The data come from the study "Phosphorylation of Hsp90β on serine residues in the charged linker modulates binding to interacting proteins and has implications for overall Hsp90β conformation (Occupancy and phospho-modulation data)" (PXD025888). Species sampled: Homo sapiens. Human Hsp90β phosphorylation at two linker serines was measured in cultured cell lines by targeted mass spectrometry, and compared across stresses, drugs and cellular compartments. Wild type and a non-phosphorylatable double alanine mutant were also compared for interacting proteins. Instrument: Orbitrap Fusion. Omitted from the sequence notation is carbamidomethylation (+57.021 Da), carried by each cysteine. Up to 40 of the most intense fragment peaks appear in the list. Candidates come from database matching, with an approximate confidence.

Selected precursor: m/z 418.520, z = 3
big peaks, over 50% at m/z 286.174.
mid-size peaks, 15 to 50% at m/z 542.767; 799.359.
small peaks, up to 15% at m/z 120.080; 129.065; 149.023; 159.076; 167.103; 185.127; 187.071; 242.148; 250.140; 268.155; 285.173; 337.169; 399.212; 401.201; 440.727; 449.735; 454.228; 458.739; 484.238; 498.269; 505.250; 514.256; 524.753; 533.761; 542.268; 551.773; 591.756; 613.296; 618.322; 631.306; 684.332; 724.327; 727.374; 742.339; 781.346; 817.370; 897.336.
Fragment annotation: 185.127 = y1; 286.174 = y2; 401.201 = y3; 591.756 = y9(2+); 129.065 = b2; 484.238 = y4-H3PO4; 631.306 = y5-H3PO4; 399.212 = y6-H3PO4(2+); 449.735 = y7-H3PO4(2+); 514.256 = y8-H3PO4(2+); 542.767 = y9-H3PO4(2+); 159.076 = internal-GE-CO; 187.071 = internal-GE; 454.228 = internal-GETR(+10); 120.080 = imm. F
Top candidate: AGETR(+10)FT(ph)DTR(+10)
Assignment confidence: good, 95%
Modifications: a heavy SILAC label on R5, phosphorylation on T7 and a heavy SILAC label on R10
Formula: C35[13C]12H77N8[15N]8O21P
Monoisotopic mass: 1252.5352 Da
Cleavages seen: 5 of 9
Protein match: Elongation factor 2 (EEF2, P13639)
Residues: 51-60